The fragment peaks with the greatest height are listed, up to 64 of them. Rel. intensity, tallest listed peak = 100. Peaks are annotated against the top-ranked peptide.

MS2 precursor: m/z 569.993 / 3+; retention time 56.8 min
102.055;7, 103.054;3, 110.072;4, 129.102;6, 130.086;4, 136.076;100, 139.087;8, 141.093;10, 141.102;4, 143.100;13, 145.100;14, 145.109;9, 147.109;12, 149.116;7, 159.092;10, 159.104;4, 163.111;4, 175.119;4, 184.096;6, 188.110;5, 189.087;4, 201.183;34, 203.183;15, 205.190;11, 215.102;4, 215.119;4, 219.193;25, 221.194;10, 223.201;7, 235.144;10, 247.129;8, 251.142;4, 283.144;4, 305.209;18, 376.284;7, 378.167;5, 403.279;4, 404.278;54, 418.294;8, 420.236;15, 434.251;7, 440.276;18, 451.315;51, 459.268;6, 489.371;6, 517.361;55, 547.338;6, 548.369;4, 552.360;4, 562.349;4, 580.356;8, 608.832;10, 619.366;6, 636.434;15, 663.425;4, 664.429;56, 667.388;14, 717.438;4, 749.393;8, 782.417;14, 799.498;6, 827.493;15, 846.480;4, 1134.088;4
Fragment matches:
m/z 102.055: imm(E)
m/z 136.076: imm(Y)
m/z 215.102: VD internal
m/z 305.209: cleaved tag
m/z 376.284: a1
m/z 404.278: b1
m/z 451.315: y1
m/z 489.371: a2
m/z 517.361: b2
m/z 562.349: y2-H2O
m/z 580.356: y2
m/z 636.434: a3
m/z 664.429: b3
m/z 667.388: y3
m/z 782.417: y4
m/z 799.498: a4
m/z 827.493: b4
Assignment: (+304.21)-VLFYVDSEK(+304.21) [almost certain]
Theoretical neutral mass: 1706.9704 Da; Share of listed intensity explained: 54%; Organism: Homo sapiens; Residues whose order the peaks leave open: none

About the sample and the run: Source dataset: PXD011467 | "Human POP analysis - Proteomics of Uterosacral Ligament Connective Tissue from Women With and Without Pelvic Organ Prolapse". Organism(s): Homo sapiens. Sample conditions: material: uterosacral ligament connective tissue. Protease for the digest: trypsin. Instrument = Q Exactive.